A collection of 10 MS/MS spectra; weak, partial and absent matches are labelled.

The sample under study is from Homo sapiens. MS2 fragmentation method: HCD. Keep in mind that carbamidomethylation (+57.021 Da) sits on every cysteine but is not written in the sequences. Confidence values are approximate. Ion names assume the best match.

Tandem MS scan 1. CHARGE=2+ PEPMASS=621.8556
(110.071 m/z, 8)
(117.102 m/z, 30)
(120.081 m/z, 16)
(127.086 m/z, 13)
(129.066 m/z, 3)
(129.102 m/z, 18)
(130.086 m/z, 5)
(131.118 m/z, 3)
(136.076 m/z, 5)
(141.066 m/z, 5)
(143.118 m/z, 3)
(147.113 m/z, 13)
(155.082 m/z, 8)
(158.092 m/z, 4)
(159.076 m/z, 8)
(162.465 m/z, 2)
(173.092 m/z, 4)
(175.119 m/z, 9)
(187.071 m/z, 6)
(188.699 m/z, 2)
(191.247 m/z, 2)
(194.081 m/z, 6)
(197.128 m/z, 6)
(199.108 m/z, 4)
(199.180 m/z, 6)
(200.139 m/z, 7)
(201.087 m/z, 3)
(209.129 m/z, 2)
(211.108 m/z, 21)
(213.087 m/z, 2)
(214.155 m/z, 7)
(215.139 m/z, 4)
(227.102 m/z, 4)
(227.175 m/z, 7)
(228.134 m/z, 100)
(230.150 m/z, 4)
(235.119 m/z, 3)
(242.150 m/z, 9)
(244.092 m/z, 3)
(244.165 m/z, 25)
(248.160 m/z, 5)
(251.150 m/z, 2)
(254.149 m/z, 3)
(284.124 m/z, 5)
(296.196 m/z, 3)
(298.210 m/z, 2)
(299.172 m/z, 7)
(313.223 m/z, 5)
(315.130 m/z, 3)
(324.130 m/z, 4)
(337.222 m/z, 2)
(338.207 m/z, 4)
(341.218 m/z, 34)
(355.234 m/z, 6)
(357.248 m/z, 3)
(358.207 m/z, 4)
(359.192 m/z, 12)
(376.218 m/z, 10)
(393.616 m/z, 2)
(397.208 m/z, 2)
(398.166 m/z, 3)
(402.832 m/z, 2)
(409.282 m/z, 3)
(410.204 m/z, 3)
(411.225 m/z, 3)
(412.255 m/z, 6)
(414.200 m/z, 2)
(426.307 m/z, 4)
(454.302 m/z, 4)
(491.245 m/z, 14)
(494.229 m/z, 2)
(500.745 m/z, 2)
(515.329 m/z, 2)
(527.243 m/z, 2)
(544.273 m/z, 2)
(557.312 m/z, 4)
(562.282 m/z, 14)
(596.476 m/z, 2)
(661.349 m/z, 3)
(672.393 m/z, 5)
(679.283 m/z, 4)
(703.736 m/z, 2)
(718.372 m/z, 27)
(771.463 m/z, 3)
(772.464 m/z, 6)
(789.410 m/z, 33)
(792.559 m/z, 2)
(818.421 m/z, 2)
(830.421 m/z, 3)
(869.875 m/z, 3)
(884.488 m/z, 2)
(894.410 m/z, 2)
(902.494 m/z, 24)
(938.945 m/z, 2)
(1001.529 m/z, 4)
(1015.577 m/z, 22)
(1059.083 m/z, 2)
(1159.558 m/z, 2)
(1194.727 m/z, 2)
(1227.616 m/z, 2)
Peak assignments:
m/z 147.113: y1
m/z 248.160: y2
m/z 376.218: y3
m/z 491.245: y4
m/z 562.282: y5
m/z 661.349: y6
m/z 718.372: y7
m/z 789.410: y8
m/z 902.494: y9
m/z 1015.577: y10
m/z 228.134: b2
m/z 341.218: b3
m/z 454.302: b4
m/z 129.102: y1-H2O
m/z 130.086: y1-NH3
m/z 230.150: y2-H2O
m/z 358.207: y3-H2O
m/z 359.192: y3-NH3
m/z 544.273: y5-H2O
m/z 884.488: y9-H2O
m/z 211.108: b2-NH3
m/z 200.139: a2
m/z 313.223: a3
m/z 426.307: a4
m/z 129.066: AG internal
m/z 159.076: AD-CO internal
m/z 187.071: AD internal
m/z 199.180: LL-CO internal
m/z 214.155: QL-CO internal
m/z 227.175: LL internal
m/z 242.150: QL internal
m/z 244.092: DQ internal
m/z 298.210: LLA internal
m/z 299.172: AGVA internal
m/z 315.130: ADQ internal
m/z 355.234: QLL internal
m/z 414.200: VADQ internal
Assignment: VQLLAGVADQTK
Reliability: very strong, 99%

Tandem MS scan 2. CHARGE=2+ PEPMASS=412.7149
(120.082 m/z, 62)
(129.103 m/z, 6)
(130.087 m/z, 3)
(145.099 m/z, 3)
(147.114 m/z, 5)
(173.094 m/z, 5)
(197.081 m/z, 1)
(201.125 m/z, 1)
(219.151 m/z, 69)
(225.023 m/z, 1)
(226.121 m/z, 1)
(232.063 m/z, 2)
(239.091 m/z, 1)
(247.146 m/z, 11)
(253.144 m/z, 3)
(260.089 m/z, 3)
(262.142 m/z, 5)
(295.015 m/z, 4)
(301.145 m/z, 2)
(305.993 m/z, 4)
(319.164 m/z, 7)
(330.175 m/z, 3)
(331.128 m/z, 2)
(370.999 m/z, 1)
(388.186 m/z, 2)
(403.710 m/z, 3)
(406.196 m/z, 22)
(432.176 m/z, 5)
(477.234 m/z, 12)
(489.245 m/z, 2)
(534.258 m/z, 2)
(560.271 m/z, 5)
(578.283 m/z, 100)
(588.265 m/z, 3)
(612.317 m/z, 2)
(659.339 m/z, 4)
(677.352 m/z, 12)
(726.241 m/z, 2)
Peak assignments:
m/z 147.114: y1
m/z 262.142: y2
m/z 319.164: y3
m/z 406.196: y4
m/z 477.234: y5
m/z 578.283: y6
m/z 677.352: y7
m/z 247.146: b2
m/z 129.103: y1-H2O
m/z 130.087: y1-NH3
m/z 388.186: y4-H2O
m/z 560.271: y6-H2O
m/z 659.339: y7-H2O
m/z 330.175: y7-H2O 2+
m/z 219.151: a2
m/z 403.710: precursor-H2O 2+
m/z 145.099: TA-CO internal
m/z 173.094: TA internal
m/z 201.125: VT internal
m/z 260.089: SGD internal
m/z 331.128: ASGD internal
m/z 120.082: immonium F
Assignment: FVTASGDK
Reliability: very strong, 99%

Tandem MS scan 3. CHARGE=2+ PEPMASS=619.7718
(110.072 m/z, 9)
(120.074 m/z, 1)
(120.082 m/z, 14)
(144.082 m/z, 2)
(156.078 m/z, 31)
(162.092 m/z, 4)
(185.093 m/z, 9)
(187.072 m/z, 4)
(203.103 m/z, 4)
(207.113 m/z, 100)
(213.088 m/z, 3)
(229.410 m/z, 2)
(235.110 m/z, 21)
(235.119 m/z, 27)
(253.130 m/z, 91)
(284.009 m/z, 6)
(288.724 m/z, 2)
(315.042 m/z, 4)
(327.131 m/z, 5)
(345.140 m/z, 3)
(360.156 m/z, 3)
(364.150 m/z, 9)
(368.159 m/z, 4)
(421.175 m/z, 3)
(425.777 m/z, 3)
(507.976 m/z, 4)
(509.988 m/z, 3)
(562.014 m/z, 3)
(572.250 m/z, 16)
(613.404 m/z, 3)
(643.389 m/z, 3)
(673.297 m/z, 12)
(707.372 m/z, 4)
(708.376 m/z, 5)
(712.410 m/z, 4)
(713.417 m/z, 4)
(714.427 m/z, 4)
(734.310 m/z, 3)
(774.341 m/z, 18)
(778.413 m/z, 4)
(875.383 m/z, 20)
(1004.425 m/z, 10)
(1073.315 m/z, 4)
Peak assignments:
m/z 156.078: y1
m/z 253.130: y2
m/z 368.159: y3
m/z 572.250: y5
m/z 673.297: y6
m/z 774.341: y7
m/z 875.383: y8
m/z 1004.425: y9
m/z 235.110: b2
m/z 364.150: b3
m/z 235.119: y2-H2O
m/z 207.113: a2
m/z 185.093: DP-CO internal
m/z 203.103: TT internal
m/z 213.088: DP internal
m/z 360.156: FDP internal
m/z 421.175: TGFD internal
m/z 110.072: immonium H
m/z 120.082: immonium F
Assignment: SFETTTGFDPH
Reliability: very strong, 99%

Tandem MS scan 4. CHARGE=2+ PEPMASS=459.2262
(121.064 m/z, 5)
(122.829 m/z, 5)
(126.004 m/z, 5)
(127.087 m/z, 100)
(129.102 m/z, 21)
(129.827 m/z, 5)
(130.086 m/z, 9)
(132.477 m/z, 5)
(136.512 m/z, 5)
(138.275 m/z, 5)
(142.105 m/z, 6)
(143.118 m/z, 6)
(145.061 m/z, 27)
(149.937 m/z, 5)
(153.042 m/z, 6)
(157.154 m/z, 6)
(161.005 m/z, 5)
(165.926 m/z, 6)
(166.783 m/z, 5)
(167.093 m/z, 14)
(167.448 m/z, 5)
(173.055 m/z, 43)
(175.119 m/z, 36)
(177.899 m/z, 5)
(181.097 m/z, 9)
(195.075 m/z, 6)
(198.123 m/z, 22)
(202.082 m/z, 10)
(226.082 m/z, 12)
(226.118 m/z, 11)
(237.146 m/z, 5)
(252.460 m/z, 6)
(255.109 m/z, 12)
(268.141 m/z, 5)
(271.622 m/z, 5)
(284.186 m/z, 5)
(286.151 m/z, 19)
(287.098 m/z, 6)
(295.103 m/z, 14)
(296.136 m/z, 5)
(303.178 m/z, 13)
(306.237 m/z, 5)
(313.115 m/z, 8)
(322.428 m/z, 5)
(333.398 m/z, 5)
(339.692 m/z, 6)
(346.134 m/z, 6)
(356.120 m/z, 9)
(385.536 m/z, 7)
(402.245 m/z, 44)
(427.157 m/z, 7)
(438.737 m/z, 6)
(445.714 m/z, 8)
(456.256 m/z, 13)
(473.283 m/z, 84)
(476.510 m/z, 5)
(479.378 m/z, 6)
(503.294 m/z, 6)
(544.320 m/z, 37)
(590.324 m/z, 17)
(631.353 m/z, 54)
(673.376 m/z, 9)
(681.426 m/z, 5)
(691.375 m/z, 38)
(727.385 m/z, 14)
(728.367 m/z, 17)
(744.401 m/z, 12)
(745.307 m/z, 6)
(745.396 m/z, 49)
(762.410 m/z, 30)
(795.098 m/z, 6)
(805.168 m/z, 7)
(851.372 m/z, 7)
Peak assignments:
m/z 175.119: y1
m/z 303.178: y2
m/z 402.245: y3
m/z 473.283: y4
m/z 237.146: y4 2+
m/z 544.320: y5
m/z 631.353: y6
m/z 745.396: y7
m/z 173.055: b1
m/z 287.098: b2
m/z 286.151: y2-NH3
m/z 456.256: y4-NH3
m/z 727.385: y7-H2O
m/z 728.367: y7-NH3
m/z 356.120: b3-H2O
m/z 427.157: b4-H2O
m/z 145.061: a1
m/z 346.134: a3
m/z 202.082: NS internal
Assignment: [+43.0058]-ENSAAVQR
Reliability: very strong, 99%

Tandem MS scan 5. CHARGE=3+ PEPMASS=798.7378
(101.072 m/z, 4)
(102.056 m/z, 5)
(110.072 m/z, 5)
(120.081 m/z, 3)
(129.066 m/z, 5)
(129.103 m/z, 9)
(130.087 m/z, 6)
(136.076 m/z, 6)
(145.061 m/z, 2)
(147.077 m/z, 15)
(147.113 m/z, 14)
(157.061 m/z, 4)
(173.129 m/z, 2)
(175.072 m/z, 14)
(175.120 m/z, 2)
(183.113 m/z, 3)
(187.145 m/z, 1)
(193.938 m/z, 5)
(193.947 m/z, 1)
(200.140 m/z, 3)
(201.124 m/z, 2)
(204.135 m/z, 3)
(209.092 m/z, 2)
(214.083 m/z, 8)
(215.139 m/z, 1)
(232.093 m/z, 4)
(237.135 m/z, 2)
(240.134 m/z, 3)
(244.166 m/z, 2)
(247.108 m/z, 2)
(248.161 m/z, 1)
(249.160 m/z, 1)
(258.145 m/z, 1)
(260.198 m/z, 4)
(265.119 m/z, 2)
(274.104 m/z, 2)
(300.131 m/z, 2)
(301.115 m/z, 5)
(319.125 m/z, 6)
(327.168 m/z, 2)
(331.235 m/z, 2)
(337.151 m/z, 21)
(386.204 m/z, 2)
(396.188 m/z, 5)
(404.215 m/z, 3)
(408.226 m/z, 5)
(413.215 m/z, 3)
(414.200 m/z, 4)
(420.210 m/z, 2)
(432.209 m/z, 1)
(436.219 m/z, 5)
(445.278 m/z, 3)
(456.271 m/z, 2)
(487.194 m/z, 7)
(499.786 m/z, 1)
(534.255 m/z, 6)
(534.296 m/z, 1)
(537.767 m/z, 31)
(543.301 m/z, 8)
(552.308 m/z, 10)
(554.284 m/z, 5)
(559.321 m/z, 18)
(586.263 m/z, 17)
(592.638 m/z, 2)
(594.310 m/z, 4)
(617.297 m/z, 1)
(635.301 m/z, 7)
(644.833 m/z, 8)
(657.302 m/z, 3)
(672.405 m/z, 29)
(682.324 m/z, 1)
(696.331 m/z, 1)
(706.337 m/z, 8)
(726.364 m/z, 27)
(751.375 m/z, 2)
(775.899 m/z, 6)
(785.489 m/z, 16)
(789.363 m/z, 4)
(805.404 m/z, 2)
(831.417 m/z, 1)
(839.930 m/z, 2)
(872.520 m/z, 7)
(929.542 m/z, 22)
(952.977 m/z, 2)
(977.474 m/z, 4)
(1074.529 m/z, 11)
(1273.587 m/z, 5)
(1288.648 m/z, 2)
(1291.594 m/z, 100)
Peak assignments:
m/z 147.113: y1
m/z 260.198: y2
m/z 331.235: y3
m/z 445.278: y4
m/z 559.321: y5
m/z 672.405: y6
m/z 785.489: y7
m/z 872.520: y8
m/z 929.542: y9
m/z 552.308: y11 2+
m/z 1291.594: b10
m/z 129.103: y1-H2O
m/z 130.087: y1-NH3
m/z 456.271: y9-H2O 2+
m/z 499.786: y10-H2O 2+
m/z 543.301: y11-H2O 2+
m/z 1273.587: b10-H2O
m/z 101.072: a1
m/z 145.061: SG internal
m/z 147.077: SS-CO internal
m/z 157.061: SS-H2O internal
m/z 173.129: SL-CO internal
m/z 175.072: SS internal
m/z 183.113: SL-H2O internal
m/z 201.124: SL internal
m/z 214.083: SSG-H2O internal
m/z 232.093: SSG internal
m/z 240.134: GSL-H2O internal
m/z 258.145: GSL internal
m/z 300.131: NNA internal
m/z 319.125: SSGS internal
m/z 413.215: LNNA internal
m/z 120.081: immonium F
Assignment: QRQKDN[+0.9840]GCFRSSGSLLNNAIK
Reliability: weak, 60%
Other possibilities: Q[+0.9840]RQKDNGCFRSSGSLLNNAIK, very weak, 25%; QRQ[+0.9840]KDNGCFRSSGSLLNNAIK, very weak, 15%
Positional isomers that this scan does not fully resolve.

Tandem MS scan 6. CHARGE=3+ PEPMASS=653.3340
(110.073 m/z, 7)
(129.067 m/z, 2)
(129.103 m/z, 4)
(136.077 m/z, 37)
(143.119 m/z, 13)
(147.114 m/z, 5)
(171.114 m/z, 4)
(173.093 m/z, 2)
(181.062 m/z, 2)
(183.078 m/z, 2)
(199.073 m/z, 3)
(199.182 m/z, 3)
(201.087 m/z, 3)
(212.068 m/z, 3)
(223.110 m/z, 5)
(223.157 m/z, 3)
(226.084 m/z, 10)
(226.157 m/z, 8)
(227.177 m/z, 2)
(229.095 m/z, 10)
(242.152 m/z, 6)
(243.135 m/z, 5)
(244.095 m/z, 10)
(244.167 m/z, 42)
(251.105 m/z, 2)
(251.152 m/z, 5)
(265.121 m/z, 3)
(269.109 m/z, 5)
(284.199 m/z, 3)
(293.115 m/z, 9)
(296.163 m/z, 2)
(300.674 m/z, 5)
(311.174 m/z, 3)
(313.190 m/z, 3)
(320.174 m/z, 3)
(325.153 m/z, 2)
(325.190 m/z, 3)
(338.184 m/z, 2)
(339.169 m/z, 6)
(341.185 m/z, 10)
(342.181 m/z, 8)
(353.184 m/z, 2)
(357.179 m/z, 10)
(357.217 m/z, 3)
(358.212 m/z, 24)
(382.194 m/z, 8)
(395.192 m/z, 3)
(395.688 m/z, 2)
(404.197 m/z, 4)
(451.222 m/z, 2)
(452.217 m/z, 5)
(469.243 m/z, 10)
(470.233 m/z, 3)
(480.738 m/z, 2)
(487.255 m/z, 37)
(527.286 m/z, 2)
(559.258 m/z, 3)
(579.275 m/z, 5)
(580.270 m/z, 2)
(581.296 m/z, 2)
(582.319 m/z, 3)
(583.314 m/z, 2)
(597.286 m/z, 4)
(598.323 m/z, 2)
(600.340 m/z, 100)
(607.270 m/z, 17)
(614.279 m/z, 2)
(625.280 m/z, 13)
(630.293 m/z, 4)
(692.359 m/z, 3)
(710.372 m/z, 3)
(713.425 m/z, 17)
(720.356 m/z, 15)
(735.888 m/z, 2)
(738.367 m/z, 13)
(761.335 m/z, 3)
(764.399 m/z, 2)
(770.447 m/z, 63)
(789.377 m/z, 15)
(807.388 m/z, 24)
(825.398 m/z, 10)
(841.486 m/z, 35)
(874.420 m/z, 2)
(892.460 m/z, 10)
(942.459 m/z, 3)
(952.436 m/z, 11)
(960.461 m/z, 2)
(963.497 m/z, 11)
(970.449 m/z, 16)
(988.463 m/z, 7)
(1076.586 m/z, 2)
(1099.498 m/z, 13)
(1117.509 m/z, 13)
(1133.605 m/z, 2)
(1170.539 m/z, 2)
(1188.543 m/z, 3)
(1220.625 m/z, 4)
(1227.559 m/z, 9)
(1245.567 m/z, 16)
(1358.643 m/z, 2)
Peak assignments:
m/z 147.114: y1
m/z 244.167: y2
m/z 358.212: y3
m/z 487.255: y4
m/z 600.340: y5
m/z 300.674: y5 2+
m/z 713.425: y6
m/z 357.217: y6 2+
m/z 770.447: y7
m/z 841.486: y8
m/z 1220.625: y11
m/z 735.888: y13 2+
m/z 244.095: b2
m/z 357.179: b3
m/z 625.280: b5
m/z 738.367: b6
m/z 825.398: b7
m/z 988.463: b8
m/z 1117.509: b9
m/z 559.258: b9 2+
m/z 1188.543: b10
m/z 1245.567: b11
m/z 1358.643: b12
m/z 129.103: y1-H2O
m/z 226.157: y2-H2O
m/z 341.185: y3-NH3
m/z 469.243: y4-H2O
m/z 470.233: y4-NH3
m/z 583.314: y5-NH3
m/z 226.084: b2-H2O
m/z 339.169: b3-H2O
m/z 607.270: b5-H2O
m/z 720.356: b6-H2O
m/z 807.388: b7-H2O
m/z 404.197: b7-H2O 2+
m/z 970.449: b8-H2O
m/z 1099.498: b9-H2O
m/z 1170.539: b10-H2O
m/z 1227.559: b11-H2O
m/z 614.279: b11-H2O 2+
m/z 597.286: a5
m/z 710.372: a6
m/z 129.067: AG internal
m/z 143.119: GI-CO internal
m/z 171.114: GI internal
m/z 173.093: EA-CO internal
m/z 183.078: EA-H2O internal
m/z 199.182: IL-CO internal
m/z 201.087: EA internal
m/z 223.110: SY-CO internal
m/z 223.157: HI-CO internal
m/z 227.177: IL internal
m/z 242.152: AGI internal
m/z 243.135: LE internal
m/z 251.105: SY internal
m/z 251.152: HI internal
m/z 265.121: YE-CO internal
m/z 269.109: MH internal
m/z 284.199: GIL internal
m/z 293.115: YE internal
m/z 320.174: HIS-H2O internal
m/z 338.184: HIS internal
m/z 382.194: LMH internal
m/z 110.073: immonium H
m/z 136.077: immonium Y
Assignment: ENLMHISYEAGILENPK
Reliability: very strong, 99%

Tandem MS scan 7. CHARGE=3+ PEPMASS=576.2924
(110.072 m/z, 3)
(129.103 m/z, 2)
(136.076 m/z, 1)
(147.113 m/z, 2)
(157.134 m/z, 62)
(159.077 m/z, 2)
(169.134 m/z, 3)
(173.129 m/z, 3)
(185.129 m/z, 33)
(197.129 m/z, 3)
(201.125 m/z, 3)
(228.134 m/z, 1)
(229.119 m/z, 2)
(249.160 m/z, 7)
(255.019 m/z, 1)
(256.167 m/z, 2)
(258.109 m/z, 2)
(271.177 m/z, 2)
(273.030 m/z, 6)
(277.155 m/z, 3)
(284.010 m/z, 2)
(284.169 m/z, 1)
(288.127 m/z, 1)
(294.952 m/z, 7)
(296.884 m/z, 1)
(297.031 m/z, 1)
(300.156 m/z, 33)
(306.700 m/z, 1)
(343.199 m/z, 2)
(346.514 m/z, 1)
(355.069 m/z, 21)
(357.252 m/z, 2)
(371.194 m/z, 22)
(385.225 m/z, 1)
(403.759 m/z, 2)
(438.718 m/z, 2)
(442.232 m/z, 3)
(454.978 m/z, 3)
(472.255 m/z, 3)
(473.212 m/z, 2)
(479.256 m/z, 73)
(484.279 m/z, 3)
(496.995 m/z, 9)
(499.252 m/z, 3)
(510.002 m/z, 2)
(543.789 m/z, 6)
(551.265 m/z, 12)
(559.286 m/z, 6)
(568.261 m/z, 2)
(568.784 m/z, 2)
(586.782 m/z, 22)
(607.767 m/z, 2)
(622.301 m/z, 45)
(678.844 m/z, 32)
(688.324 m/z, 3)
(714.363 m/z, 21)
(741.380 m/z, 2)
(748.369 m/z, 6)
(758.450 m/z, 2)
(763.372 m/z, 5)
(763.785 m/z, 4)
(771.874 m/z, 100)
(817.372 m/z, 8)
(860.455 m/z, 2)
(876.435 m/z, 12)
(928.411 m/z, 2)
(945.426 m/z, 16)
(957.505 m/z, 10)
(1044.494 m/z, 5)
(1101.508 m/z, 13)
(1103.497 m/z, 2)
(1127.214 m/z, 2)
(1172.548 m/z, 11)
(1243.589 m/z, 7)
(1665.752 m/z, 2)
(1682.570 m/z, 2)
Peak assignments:
m/z 147.113: y1
m/z 284.169: y2
m/z 385.225: y3
m/z 472.255: y4
m/z 559.286: y5
m/z 688.324: y6
m/z 817.372: y7
m/z 945.426: y8
m/z 473.212: y8 2+
m/z 1044.494: y9
m/z 1101.508: y10
m/z 551.265: y10 2+
m/z 1172.548: y11
m/z 586.782: y11 2+
m/z 1243.589: y12
m/z 622.301: y12 2+
m/z 678.844: y13 2+
m/z 714.363: y14 2+
m/z 771.874: y15 2+
m/z 185.129: b2
m/z 300.156: b3
m/z 371.194: b4
m/z 484.279: b5
m/z 129.103: y1-H2O
m/z 928.411: y8-NH3
m/z 763.372: y15-NH3 2+
m/z 157.134: a2
m/z 343.199: a4
m/z 201.125: LD-CO internal
m/z 228.134: VQ internal
m/z 229.119: LD internal
m/z 256.167: ALA internal
m/z 258.109: QE internal
m/z 110.072: immonium H
Assignment: ALDALAAGVQEESSTHK
Reliability: very strong, 99%

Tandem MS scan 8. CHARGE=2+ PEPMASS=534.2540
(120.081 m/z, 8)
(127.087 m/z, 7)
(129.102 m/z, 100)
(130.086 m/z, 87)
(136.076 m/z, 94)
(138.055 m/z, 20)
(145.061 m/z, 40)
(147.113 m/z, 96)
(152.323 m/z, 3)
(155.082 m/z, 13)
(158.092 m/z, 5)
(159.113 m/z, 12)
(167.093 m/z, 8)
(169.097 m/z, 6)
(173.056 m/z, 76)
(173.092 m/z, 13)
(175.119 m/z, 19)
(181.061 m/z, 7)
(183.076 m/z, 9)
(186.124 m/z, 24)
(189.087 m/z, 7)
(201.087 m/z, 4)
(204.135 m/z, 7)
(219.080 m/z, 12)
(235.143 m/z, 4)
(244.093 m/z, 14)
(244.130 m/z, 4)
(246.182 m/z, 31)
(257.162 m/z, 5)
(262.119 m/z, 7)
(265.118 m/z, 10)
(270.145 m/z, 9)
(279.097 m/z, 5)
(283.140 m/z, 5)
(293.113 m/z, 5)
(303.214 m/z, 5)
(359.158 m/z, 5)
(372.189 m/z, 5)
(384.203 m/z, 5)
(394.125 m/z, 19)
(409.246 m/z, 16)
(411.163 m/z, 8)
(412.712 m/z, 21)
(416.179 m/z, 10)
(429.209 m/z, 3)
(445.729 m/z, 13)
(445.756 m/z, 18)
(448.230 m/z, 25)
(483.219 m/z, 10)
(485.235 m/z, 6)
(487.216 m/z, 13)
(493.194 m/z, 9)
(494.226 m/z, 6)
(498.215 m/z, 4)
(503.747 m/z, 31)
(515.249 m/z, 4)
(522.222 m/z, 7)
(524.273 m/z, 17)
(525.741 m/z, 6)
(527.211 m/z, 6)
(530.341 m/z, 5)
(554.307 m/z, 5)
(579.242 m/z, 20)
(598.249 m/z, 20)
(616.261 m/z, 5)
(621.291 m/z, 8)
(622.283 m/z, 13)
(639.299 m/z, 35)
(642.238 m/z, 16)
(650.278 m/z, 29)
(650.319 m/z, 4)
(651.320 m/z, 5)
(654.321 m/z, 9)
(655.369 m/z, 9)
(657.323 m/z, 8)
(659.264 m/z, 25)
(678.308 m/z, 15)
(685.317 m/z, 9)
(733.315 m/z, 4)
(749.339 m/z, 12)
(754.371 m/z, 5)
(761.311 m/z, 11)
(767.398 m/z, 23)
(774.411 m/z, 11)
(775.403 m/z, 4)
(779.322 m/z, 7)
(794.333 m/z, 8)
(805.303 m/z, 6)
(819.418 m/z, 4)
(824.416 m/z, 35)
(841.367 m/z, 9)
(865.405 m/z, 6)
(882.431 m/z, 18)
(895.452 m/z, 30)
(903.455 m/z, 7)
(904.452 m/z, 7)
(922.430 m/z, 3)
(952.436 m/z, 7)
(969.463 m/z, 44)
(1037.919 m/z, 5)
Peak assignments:
m/z 147.113: y1
m/z 246.182: y2
m/z 409.246: y3
m/z 524.273: y4
m/z 639.299: y5
m/z 767.398: y6
m/z 384.203: y6 2+
m/z 824.416: y7
m/z 412.712: y7 2+
m/z 895.452: y8
m/z 448.230: y8 2+
m/z 173.056: b1
m/z 244.093: b2
m/z 429.209: b4
m/z 659.264: b6
m/z 129.102: y1-H2O
m/z 130.086: y1-NH3
m/z 621.291: y5-H2O
m/z 527.211: b5-NH3
m/z 642.238: b6-NH3
m/z 805.303: b7-NH3
m/z 145.061: a1
m/z 525.741: precursor-NH3 2+
m/z 186.124: GK internal
m/z 244.130: KD internal
m/z 257.162: AGK internal
m/z 279.097: DY internal
m/z 359.158: KDD internal
m/z 372.189: AGKD internal
m/z 394.125: DDY internal
m/z 416.179: GKDD internal
m/z 493.194: DDYV internal
m/z 522.222: KDDY internal
m/z 136.076: immonium Y
Assignment: [+43.0058]-EAGKDDYVK
Reliability: very strong, 99%

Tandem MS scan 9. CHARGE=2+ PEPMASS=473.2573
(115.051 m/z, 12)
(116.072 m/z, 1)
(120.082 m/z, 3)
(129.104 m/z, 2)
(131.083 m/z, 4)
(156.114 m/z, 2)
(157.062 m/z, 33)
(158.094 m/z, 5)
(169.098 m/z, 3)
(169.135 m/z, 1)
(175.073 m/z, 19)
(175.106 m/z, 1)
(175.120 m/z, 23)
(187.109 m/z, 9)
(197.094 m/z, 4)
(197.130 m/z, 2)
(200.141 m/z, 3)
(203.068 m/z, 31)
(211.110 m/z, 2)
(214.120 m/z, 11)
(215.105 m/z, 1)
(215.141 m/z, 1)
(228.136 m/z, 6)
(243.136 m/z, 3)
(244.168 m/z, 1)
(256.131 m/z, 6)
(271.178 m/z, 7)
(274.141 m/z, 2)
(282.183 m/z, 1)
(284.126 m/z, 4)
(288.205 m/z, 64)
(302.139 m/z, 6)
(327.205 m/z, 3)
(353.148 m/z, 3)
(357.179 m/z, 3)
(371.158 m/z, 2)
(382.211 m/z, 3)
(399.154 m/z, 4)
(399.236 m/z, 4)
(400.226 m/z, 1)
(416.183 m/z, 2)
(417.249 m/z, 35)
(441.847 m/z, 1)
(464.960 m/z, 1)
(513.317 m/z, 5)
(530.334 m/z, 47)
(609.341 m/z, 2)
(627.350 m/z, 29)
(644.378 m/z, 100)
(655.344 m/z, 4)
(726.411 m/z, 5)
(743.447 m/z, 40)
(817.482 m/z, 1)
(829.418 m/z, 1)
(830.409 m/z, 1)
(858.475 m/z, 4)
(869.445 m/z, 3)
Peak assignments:
m/z 175.120: y1
m/z 288.205: y2
m/z 417.249: y3
m/z 530.334: y4
m/z 644.378: y5
m/z 743.447: y6
m/z 858.475: y7
m/z 203.068: b2
m/z 302.139: b3
m/z 416.183: b4
m/z 158.094: y1-NH3
m/z 271.178: y2-NH3
m/z 399.236: y3-H2O
m/z 400.226: y3-NH3
m/z 627.350: y5-NH3
m/z 284.126: b3-H2O
m/z 399.154: b4-NH3
m/z 175.073: a2
m/z 274.141: a3
m/z 187.109: DV-CO internal
m/z 200.141: NL-CO internal
m/z 214.120: VN internal
m/z 215.105: DV internal
m/z 215.141: LE-CO internal
m/z 228.136: NL internal
m/z 243.136: LE internal
m/z 327.205: VNL internal
m/z 357.179: NLE internal
Assignment: SDVNLELR
Reliability: very strong, 99%

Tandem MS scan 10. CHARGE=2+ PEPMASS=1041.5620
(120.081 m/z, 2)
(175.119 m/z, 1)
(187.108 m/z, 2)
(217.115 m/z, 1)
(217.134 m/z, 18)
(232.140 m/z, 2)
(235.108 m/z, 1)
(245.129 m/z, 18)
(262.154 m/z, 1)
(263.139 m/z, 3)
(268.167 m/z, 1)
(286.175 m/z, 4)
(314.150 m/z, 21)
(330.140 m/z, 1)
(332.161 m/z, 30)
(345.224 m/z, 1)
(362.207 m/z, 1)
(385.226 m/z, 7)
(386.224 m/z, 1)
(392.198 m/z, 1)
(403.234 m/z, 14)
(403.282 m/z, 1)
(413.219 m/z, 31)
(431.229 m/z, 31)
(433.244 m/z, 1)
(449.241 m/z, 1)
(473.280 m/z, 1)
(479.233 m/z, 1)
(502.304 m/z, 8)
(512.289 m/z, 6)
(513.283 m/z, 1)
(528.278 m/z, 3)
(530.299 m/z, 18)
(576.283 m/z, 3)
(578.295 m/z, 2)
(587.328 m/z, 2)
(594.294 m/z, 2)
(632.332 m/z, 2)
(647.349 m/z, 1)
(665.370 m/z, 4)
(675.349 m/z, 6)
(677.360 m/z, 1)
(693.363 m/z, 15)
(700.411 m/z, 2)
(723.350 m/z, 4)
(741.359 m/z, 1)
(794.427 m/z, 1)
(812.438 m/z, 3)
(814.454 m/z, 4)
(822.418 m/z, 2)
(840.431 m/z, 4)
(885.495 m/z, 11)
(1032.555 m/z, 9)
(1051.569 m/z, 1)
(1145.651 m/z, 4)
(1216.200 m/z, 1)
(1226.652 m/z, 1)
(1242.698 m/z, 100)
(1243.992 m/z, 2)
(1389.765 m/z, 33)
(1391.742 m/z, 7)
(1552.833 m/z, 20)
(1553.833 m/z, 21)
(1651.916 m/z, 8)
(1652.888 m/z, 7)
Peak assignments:
m/z 175.119: y1
m/z 232.140: y2
m/z 345.224: y3
m/z 473.280: y4
m/z 587.328: y5
m/z 700.411: y6
m/z 814.454: y7
m/z 885.495: y8
m/z 1032.555: y9
m/z 1145.651: y10
m/z 1242.698: y11
m/z 1389.765: y12
m/z 1552.833: y13
m/z 1651.916: y14
m/z 245.129: b2
m/z 332.161: b3
m/z 431.229: b4
m/z 530.299: b5
m/z 693.363: b6
m/z 840.431: b7
m/z 314.150: b3-H2O
m/z 413.219: b4-H2O
m/z 512.289: b5-H2O
m/z 675.349: b6-H2O
m/z 822.418: b7-H2O
m/z 217.134: a2
m/z 403.234: a4
m/z 502.304: a5
m/z 665.370: a6
m/z 812.438: a7
m/z 187.108: SV internal
m/z 235.108: FS internal
m/z 263.139: VY internal
m/z 268.167: SVV-H2O internal
m/z 286.175: SVV internal
m/z 362.207: VVY internal
m/z 433.244: FSVV internal
m/z 449.241: SVVY internal
m/z 120.081: immonium F
m/z 1553.833: y13 iso1
Assignment: PFSVVYFPLFANLNQLGR
Reliability: very strong, 99%